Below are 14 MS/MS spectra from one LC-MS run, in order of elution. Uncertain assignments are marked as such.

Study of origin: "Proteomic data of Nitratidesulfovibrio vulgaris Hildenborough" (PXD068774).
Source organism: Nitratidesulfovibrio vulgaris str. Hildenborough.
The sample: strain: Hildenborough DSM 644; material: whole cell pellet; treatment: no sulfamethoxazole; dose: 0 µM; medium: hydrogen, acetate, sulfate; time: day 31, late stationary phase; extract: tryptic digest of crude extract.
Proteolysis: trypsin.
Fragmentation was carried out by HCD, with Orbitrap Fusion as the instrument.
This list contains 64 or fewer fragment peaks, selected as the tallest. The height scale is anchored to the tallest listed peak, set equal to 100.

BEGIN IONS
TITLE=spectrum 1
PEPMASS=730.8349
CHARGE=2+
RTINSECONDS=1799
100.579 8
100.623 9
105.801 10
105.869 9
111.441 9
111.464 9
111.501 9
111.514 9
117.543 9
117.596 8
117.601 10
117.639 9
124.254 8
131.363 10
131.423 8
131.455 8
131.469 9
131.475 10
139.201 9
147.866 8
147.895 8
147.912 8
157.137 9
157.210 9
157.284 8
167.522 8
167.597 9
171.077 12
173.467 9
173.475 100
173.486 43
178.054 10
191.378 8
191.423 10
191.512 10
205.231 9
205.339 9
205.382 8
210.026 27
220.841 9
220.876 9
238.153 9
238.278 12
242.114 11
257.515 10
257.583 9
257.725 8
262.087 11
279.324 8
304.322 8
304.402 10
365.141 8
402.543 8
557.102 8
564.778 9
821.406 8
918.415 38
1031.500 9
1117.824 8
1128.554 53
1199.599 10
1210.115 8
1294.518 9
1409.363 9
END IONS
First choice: TC(cam)APLGAEC(cam)PTAGR, 90%
Matched intensity: 16%
Peaks accounted for:
* 918.415 = y9
* 1031.500 = y10
* 1128.554 = y11
* 564.778 = y11²⁺
* 1199.599 = y12
* 262.087 = b2

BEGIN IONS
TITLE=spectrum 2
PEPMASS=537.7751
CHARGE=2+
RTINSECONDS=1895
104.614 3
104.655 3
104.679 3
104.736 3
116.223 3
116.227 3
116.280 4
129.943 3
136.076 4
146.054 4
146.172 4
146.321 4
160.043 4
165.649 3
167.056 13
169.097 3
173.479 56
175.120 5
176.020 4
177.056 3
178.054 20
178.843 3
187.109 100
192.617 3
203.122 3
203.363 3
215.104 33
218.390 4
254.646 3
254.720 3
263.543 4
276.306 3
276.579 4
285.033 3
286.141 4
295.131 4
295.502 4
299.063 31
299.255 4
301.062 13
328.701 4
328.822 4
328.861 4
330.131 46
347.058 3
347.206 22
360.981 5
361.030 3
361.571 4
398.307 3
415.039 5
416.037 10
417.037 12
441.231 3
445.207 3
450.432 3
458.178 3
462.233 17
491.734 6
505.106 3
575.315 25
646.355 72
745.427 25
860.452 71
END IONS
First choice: DVDVALDTAR, 99%
Matched intensity: 57%
Peaks accounted for:
* 175.120 = y1
* 347.206 = y3
* 462.233 = y4
* 575.315 = y5
* 646.355 = y6
* 745.427 = y7
* 860.452 = y8
* 215.104 = b2
* 330.131 = b3
* 445.207 = y4-NH3
* 187.109 = a2
* 286.141 = int(DVA)

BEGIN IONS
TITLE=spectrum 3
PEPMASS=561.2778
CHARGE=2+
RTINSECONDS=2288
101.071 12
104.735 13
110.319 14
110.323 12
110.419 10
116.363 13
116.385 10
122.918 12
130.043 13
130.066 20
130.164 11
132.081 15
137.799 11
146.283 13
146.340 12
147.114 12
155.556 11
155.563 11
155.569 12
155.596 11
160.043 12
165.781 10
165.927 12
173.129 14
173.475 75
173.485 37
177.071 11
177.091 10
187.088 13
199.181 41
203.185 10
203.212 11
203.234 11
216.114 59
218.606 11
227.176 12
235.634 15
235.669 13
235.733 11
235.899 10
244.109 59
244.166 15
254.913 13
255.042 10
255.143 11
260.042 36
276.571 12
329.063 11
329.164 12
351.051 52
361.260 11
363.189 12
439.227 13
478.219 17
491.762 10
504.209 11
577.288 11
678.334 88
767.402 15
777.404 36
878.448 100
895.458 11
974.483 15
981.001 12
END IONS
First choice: GWTVTVDTDK, 99%
Matched intensity: 32%
Peaks accounted for:
* 147.114 = y1
* 363.189 = y3
* 478.219 = y4
* 577.288 = y5
* 678.334 = y6
* 777.404 = y7
* 878.448 = y8
* 244.109 = b2
* 216.114 = a2

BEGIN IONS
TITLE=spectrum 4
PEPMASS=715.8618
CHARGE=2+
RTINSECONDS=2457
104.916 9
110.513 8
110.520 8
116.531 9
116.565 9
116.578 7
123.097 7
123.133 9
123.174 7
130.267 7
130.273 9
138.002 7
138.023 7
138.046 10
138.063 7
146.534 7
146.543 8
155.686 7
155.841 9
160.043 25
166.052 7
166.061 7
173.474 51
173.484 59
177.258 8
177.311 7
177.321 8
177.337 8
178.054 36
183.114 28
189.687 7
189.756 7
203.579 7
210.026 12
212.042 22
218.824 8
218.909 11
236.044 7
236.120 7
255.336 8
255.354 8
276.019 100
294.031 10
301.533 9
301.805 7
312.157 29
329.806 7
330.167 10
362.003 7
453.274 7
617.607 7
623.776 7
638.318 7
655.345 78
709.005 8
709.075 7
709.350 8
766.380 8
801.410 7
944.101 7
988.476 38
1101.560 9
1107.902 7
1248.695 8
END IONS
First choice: VTEIGFEPPENAK, 90%
Matched intensity: 23%
Peaks accounted for:
* 655.345 = y6
* 988.476 = y9
* 1101.560 = y10
* 330.167 = b3
* 638.318 = y6-NH3
* 766.380 = y7-H2O
* 183.114 = b2-H2O
* 312.157 = b3-H2O

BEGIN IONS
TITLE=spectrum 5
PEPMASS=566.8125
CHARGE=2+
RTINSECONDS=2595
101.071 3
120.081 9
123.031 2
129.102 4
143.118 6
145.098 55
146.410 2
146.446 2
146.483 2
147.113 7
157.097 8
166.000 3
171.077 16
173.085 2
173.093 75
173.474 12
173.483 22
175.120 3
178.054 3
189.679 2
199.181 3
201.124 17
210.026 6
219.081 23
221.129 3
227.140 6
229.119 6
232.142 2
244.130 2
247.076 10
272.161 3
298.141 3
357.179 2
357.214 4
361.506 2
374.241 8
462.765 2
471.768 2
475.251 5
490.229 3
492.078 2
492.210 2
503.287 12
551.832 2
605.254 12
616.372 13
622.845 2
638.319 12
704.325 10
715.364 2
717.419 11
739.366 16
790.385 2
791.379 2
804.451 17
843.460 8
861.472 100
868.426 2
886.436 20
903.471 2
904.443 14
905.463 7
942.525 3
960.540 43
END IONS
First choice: TAVGSTLENLK, 99%
Matched intensity: 56%
Peaks accounted for:
* 147.113 = y1
* 374.241 = y3
* 503.287 = y4
* 616.372 = y5
* 717.419 = y6
* 804.451 = y7
* 861.472 = y8
* 960.540 = y9
* 173.093 = b2
* 272.161 = b3
* 129.102 = y1-H2O
* 357.214 = y3-NH3
* 843.460 = y8-H2O
* 942.525 = y9-H2O
* 471.768 = y9-H2O²⁺
* 145.098 = a2
* 157.097 = int(VG)
* 244.130 = int(VGS)
* 357.179 = int(LEN)
Likely interfering peptide: DMFTYAQEK/2 at m/z 566.75, with b2 247.076, y4 475.251, y5 638.319, y6 739.366, y7 886.436

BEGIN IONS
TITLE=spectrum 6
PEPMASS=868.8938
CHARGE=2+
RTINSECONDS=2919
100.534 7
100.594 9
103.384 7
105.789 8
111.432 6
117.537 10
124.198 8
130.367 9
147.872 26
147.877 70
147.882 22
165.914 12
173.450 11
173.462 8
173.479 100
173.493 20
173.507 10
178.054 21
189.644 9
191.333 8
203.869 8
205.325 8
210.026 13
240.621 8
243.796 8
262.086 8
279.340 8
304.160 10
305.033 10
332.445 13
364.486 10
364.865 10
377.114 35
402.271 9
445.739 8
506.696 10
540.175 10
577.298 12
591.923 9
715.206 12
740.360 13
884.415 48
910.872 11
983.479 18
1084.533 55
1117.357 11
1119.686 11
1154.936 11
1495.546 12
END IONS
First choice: C(cam)TDYLTVSGYGQTSGK, 99%
Matched intensity: 25%
Peaks accounted for:
* 577.298 = y6
* 740.360 = y7
* 884.415 = y9
* 983.479 = y10
* 1084.533 = y11
* 262.086 = b2
* 377.114 = b3
* 540.175 = b4

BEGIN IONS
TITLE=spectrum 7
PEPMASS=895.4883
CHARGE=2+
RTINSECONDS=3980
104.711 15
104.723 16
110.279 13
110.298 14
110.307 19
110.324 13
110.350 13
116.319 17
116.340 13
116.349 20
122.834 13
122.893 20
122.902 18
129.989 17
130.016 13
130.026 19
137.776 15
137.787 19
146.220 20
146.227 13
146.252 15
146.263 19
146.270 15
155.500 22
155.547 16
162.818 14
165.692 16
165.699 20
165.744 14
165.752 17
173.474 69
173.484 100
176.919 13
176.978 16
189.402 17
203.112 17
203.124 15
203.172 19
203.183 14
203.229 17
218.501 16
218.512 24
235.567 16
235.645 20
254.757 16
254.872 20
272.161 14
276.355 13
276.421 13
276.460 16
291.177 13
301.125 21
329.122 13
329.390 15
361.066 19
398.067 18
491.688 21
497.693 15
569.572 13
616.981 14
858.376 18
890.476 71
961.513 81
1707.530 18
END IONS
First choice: GITLETTIAPGTPTYVR, 60%; or another sequence or form, 40%
Peaks accounted for:
* 890.476 = y8
* 961.513 = y9
* 272.161 = b3

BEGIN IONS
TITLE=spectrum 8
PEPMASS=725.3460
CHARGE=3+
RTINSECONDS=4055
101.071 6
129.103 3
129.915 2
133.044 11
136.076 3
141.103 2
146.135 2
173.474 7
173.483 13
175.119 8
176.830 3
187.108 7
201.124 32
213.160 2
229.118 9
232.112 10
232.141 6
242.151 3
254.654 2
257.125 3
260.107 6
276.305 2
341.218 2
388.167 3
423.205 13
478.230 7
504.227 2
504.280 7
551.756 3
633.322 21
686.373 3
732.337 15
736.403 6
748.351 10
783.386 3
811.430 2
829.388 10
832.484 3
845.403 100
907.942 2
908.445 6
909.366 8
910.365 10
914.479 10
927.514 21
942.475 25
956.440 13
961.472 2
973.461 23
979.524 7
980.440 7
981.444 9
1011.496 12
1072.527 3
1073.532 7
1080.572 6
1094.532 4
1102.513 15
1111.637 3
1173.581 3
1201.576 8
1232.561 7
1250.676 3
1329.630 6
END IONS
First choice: DIMTRDPIC(cam)VQPDETVER, 99%
Matched intensity: 68%
Peaks accounted for:
* 175.119 = y1
* 504.280 = y4
* 633.322 = y5
* 748.351 = y6
* 845.403 = y7
* 423.205 = y7²⁺
* 973.461 = y8
* 1072.527 = y9
* 1232.561 = y10
* 907.942 = y15²⁺
* 229.118 = b2
* 732.337 = b6
* 829.388 = b7
* 942.475 = b8
* 1102.513 = b9
* 551.756 = b9²⁺
* 1201.576 = b10
* 1329.630 = b11
* 956.440 = y8-NH3
* 478.230 = y8-H2O²⁺
* 201.124 = a2
* 914.479 = a8
* 1173.581 = a10
* 232.112 = int(C(cam)V-CO)
* 260.107 = int(C(cam)V)
* 388.167 = int(C(cam)VQ)
* 504.227 = int(MTRD)
* 101.071 = immonium Q
* 133.044 = immonium C(cam)

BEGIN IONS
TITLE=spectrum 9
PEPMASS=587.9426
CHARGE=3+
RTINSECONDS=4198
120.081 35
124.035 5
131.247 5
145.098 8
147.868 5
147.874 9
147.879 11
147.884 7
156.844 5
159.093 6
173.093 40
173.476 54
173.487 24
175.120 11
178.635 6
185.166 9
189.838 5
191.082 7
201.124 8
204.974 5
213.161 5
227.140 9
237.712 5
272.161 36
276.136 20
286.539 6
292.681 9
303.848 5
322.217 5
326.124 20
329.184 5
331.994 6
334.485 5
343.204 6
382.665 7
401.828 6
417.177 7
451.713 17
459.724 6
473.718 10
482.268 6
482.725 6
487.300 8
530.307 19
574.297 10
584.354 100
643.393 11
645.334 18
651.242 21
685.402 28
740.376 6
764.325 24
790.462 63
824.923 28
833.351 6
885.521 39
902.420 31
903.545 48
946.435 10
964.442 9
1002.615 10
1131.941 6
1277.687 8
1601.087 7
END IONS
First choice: GAFVWGQNPC(cam)AGGANAGK, 60%; or another sequence or form, 40%
Peaks accounted for:
* 574.297 = y7
* 645.334 = y8
* 902.420 = y10
* 451.713 = y10²⁺
* 276.136 = b3
* 120.081 = immonium F
* 159.093 = immonium W
Likely interfering peptide: IPDADHDISITPAQLR/3 at m/z 587.98, with y1 175.120, y4 487.300, y5 584.354, y6 685.402, b7 764.325, y8 885.521, b9 964.442

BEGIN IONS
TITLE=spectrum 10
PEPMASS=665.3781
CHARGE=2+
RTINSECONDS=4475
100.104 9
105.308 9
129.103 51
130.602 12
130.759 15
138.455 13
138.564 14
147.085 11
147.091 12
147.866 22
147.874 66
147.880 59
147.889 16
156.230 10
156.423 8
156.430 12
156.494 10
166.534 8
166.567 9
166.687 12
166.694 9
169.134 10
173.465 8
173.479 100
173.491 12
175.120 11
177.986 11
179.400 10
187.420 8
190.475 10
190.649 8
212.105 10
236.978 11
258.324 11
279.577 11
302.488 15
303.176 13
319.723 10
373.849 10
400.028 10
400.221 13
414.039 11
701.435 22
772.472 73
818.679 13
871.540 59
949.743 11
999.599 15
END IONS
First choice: GTATQVATALLAGR, 90%
Matched intensity: 24%
Peaks accounted for:
* 175.120 = y1
* 303.176 = y3
* 701.435 = y7
* 772.472 = y8
* 871.540 = y9
* 999.599 = y10
* 212.105 = b3-H2O
* 400.221 = int(ATQV)

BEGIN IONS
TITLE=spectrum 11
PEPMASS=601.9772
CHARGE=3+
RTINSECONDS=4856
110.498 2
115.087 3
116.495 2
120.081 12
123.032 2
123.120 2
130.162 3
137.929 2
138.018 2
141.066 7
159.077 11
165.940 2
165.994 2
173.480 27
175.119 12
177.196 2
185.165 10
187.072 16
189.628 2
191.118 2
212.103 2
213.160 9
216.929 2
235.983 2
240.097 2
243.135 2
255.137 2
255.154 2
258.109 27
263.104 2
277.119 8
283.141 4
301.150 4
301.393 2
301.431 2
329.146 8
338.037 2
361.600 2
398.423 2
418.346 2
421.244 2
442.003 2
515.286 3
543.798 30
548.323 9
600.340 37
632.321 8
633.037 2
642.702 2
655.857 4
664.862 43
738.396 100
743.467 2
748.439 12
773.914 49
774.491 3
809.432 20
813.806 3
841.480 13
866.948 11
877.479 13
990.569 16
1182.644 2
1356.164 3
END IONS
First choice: ADAAFELGLQRPC(cam)VTR, 99%
Matched intensity: 68%
Peaks accounted for:
* 175.119 = y1
* 632.321 = y5
* 515.286 = y8²⁺
* 543.798 = y9²⁺
* 600.340 = y10²⁺
* 664.862 = y11²⁺
* 738.396 = y12²⁺
* 773.914 = y13²⁺
* 809.432 = y14²⁺
* 866.948 = y15²⁺
* 187.072 = b2
* 258.109 = b3
* 329.146 = b4
* 1182.644 = y10-NH3
* 655.857 = y11-H2O²⁺
* 240.097 = b3-H2O
* 159.077 = a2
* 301.150 = a4
* 243.135 = int(EL)
* 277.119 = int(FE)
* 120.081 = immonium F
Likely interfering peptide: VLIESLPYLR/2 at m/z 601.86, with b2 213.160, y4 548.323, y6 748.439, y7 877.479, y8 990.569

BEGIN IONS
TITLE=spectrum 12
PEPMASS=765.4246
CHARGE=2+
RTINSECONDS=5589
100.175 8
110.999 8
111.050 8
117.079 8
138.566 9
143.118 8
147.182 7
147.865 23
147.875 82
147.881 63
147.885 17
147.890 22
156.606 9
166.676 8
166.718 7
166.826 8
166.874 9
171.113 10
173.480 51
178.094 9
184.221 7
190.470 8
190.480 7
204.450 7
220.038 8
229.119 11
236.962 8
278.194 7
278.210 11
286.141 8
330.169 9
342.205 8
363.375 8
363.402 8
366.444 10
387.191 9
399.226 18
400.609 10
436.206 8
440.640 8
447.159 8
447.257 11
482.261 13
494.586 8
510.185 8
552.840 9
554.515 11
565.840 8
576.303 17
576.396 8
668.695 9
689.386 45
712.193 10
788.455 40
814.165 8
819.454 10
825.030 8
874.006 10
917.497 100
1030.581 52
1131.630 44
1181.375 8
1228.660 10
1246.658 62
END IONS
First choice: LGIDTLEVLEAAGTK, 99%
Matched intensity: 43%
Peaks accounted for:
* 447.257 = y5
* 576.303 = y6
* 689.386 = y7
* 788.455 = y8
* 917.497 = y9
* 1030.581 = y10
* 1131.630 = y11
* 1246.658 = y12
* 171.113 = b2
* 399.226 = b4
* 482.261 = b5-H2O
* 143.118 = a2
* 229.119 = int(ID)
* 286.141 = int(GID)
* 330.169 = int(IDT)
* 342.205 = int(LEV)
* 387.191 = int(GIDT)

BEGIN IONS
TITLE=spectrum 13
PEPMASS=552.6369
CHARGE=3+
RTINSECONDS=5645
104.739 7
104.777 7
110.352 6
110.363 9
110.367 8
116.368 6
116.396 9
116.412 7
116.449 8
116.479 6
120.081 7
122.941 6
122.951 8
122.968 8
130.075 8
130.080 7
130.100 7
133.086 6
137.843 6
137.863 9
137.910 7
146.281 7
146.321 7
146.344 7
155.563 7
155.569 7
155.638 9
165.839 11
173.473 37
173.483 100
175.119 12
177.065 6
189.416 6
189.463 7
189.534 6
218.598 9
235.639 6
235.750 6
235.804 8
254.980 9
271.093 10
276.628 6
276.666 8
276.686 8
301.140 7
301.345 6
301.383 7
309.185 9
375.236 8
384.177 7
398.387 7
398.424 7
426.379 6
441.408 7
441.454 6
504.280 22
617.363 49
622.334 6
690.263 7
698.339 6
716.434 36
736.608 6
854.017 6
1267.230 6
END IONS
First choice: ELGIANGDAVVLESLR, 90%
Matched intensity: 21%
Peaks accounted for:
* 175.119 = y1
* 375.236 = y3
* 504.280 = y4
* 617.363 = y5
* 309.185 = y5²⁺
* 716.434 = y6
* 622.334 = y12²⁺

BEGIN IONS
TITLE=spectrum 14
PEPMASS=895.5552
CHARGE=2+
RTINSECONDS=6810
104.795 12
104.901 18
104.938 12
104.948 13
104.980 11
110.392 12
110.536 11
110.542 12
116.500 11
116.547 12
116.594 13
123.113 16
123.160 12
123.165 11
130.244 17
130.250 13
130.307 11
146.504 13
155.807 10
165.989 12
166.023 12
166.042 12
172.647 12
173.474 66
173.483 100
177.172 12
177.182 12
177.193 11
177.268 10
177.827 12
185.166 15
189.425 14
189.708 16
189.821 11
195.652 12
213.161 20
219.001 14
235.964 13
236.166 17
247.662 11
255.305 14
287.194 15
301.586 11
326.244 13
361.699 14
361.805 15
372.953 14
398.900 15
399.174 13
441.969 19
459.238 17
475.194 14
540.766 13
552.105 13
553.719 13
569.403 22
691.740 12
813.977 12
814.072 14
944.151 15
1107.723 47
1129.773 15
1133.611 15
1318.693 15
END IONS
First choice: VLLLDEPSLGLAPILVK, 90%
Matched intensity: 11%
Peaks accounted for:
* 569.403 = y5
* 1107.723 = y11
* 213.161 = b2
* 326.244 = b3
* 185.166 = a2